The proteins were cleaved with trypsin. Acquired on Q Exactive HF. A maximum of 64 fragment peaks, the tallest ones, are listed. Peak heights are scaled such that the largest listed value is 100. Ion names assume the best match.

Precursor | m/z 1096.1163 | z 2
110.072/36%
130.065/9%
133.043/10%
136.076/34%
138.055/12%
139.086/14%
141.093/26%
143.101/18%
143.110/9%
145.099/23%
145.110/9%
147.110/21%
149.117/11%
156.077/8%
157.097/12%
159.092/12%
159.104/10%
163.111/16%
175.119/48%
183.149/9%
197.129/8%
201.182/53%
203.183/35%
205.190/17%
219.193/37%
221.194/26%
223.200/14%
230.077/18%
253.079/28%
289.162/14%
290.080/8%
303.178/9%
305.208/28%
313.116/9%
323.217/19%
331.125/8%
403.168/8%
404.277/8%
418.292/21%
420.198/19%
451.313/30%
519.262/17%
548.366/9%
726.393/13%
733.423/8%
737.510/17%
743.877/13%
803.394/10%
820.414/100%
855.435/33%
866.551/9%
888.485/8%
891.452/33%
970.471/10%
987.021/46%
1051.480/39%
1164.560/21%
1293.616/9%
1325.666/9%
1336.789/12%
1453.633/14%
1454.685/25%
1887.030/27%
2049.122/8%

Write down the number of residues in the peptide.
It contains 13 residues.

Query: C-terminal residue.
R, arginine.

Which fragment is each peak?
136.076 Y immonium, 175.119 y1, 303.178 y3, 726.393 y6, 733.423 b7^2, 737.510 b1, 855.435 y7, 866.551 b2, 888.485 b9^2, 970.471 y8, 1325.666 y11, 1336.789 b6

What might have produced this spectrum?
[iTRAQ8plex]-K[iTRAQ8plex]ELLEDEFYIGAR
Posterior probability: 0.99

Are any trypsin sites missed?
1 (after K1).

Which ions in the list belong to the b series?
b1, b2, b6, b7 and b9.

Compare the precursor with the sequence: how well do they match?
The calculated m/z is 1096.1146, so the error is +1.6 ppm.

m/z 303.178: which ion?
The peak at m/z 303.178 is y3: the last 3 residues (GAR), charge 1+.